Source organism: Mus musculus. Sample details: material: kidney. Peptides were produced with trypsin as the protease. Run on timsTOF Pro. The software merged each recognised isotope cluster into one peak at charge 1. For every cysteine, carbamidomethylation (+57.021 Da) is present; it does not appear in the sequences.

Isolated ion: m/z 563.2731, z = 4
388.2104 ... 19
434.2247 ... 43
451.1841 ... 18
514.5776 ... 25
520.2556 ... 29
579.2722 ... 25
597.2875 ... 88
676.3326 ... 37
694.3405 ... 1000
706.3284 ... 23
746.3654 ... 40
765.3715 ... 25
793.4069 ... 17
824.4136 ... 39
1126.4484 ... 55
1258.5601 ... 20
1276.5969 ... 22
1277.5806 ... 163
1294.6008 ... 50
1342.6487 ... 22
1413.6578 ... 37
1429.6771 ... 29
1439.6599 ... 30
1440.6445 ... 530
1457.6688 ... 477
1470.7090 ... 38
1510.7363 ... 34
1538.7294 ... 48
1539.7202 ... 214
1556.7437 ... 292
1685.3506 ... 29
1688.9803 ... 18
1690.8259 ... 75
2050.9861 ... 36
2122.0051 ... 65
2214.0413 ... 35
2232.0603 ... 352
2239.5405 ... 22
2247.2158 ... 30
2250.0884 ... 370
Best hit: unassigned
Precursor neutral mass: 2249.063 Da